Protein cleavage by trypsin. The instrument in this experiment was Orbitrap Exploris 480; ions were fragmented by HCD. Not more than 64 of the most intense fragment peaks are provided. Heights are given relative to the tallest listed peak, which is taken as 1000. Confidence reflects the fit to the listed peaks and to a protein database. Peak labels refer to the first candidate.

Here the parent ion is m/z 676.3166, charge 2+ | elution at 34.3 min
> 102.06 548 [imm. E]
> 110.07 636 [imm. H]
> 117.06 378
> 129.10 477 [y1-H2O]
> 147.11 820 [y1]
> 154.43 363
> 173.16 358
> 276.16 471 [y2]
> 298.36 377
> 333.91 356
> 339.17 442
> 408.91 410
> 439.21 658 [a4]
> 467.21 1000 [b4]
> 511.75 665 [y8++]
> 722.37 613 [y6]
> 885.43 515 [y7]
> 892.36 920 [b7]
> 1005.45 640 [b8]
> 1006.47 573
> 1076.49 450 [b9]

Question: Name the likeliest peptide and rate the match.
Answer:
* (-17.03)-QFAHYFDLAEK - very strong, 99%

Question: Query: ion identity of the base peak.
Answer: m/z 467.21 is due to b4, that is, the first 4 residues (QFAH), charge 1+.

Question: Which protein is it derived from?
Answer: Small ribosomal subunit protein uS4 (rpsD, A0A4P9CAH6), residues 74 to 84.

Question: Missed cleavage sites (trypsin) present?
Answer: There are none.